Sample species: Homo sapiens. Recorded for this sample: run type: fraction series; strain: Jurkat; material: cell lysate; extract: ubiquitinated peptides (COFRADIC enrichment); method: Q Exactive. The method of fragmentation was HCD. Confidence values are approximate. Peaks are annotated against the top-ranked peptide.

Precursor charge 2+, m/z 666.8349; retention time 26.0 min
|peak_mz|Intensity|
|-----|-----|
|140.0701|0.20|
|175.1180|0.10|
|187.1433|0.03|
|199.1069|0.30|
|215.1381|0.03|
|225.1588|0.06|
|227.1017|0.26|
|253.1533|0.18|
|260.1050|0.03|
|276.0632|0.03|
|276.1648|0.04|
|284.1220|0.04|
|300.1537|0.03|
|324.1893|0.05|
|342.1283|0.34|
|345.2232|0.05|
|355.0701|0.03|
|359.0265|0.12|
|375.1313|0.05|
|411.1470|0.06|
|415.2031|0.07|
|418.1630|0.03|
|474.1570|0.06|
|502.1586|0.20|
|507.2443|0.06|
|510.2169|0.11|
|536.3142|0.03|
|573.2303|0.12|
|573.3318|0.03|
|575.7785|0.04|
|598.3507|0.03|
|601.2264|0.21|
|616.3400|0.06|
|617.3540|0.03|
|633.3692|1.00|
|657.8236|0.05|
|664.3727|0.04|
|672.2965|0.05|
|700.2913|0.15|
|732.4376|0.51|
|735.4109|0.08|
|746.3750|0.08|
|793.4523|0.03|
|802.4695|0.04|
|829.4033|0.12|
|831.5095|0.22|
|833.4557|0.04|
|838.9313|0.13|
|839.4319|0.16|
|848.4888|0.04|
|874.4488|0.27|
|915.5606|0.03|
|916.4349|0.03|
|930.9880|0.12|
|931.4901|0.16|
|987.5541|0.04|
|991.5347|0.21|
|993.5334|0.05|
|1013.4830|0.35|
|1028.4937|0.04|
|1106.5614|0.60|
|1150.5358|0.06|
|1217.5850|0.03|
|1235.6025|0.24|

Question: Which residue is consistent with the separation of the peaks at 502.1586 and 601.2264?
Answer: The match is valine (V): gap 99.0678, residue mass 99.0684.

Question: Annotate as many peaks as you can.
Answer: 175.1180 = y1, 276.1648 = y2, 536.3142 = y4, 633.3692 = y5, 732.4376 = y6, 831.5095 = y7, 991.5347 = y8, 1106.5614 = y9, 1235.6025 = y10, 227.1017 = b2, 342.1283 = b3, 502.1586 = b4, 601.2264 = b5, 700.2913 = b6, 616.3400 = y5-NH3, 1217.5850 = y10-H2O, 199.1069 = a2, 573.2303 = a5, 672.2965 = a6, 657.8236 = precursor-H2O 2+, 187.1433 = LT-CO internal, 215.1381 = LT internal, 260.1050 = C(+57.02)V internal, 276.0632 = DC(+57.02) internal, 375.1313 = DC(+57.02)V internal

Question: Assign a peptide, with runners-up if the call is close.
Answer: {"PEDC(+57.02)VVPFLTR": "very strong"}

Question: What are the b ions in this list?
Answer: b2, b3, b4, b5 and b6.

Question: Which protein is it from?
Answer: Methionine--tRNA ligase, cytoplasmic (MARS1, P56192), residues 35 to 45.

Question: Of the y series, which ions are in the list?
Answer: y1, y2, y4, y5, y6, y7, y8, y9 and y10.